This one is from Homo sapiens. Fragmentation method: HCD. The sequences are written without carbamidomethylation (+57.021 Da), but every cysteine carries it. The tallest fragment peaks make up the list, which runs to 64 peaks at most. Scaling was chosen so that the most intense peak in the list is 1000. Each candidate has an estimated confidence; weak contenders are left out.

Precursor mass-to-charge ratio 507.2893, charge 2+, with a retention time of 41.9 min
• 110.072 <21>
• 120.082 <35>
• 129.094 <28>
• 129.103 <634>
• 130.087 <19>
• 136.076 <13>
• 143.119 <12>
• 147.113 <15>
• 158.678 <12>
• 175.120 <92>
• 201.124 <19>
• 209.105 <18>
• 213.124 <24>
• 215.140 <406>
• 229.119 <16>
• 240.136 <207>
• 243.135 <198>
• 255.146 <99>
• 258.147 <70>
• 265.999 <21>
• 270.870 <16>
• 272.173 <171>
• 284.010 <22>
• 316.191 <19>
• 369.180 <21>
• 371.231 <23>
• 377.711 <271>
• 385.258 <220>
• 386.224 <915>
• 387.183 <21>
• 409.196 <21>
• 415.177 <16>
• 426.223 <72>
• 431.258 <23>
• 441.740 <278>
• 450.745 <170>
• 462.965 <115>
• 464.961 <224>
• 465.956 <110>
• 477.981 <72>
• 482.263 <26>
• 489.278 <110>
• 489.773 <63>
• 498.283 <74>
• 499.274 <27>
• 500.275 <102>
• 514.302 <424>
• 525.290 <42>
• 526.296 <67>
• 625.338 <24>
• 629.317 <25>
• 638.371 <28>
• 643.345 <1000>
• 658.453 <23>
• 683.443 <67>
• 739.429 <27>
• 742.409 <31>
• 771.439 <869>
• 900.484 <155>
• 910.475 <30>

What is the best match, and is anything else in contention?
LEKEELPR [99%]

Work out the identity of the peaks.
175.120 y1, 272.173 y2, 385.258 y3, 514.302 y4, 643.345 y5, 771.439 y6, 386.224 y6++, 900.484 y7, 450.745 y7++, 243.135 b2, 371.231 b3, 500.275 b4, 629.317 b5, 742.409 b6, 255.146 y2-NH3, 625.338 y5-H2O, 377.711 y6-NH3++, 441.740 y7-H2O++, 482.263 b4-H2O, 215.140 a2, 498.283 parent-H2O++, 240.136 internal EK-H2O, 258.147 internal EK